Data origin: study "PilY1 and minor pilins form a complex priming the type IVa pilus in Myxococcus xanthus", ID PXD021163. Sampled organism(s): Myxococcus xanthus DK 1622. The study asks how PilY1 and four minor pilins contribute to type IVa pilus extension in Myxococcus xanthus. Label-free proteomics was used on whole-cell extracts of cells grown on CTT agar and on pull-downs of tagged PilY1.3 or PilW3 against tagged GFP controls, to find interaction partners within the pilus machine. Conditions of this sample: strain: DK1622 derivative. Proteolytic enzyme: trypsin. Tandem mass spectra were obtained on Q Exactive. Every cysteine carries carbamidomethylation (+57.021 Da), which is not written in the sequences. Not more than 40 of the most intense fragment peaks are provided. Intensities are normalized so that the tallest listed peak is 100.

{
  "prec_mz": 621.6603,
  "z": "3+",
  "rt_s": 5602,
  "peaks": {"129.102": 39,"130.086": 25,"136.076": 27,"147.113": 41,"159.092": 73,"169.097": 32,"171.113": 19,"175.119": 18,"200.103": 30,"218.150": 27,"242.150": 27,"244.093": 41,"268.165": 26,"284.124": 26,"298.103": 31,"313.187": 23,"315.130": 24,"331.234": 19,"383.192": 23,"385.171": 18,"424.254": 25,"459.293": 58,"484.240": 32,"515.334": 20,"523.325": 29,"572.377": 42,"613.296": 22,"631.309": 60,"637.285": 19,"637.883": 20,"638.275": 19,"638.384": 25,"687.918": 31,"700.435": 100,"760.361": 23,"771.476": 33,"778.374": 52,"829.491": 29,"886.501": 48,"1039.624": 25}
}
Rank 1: TPADVFFAQDAGALGALAK
Estimated confidence: 0.99
Modifications: none
Monoisotopic mass: 1861.9574 Da
Precursor error: +0.9 ppm
Share of listed intensity explained: 68%
Cleavages seen: 12 of 18
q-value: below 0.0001
From protein: Iron ABC transporter, periplasmic iron-binding protein (MXAN_0770, Q1DE87)
Residues: 70-88
Protein's organism: Myxococcus xanthus
Precursor neutral mass: 1861.959 Da
Ion assignments: 700.435 (y8), 631.309 (b6), 459.293 (y5), 778.374 (b7), 886.501 (y10), 572.377 (y6), 244.093 (int QD), 147.113 (y1), 129.102 (y1-H2O), 771.476 (y9), 484.240 (b5), 169.097 (int PA), 200.103 (int AQ), 242.150 (a3), 218.150 (y2), 284.124 (int PAD), 130.086 (y1-NH3), 315.130 (int AQD), 313.187 (int AGAL), 383.192 (int PADV), 760.361 (b7-H2O), 613.296 (b6-H2O), 171.113 (a2), 331.234 (y3), 385.171 (b4)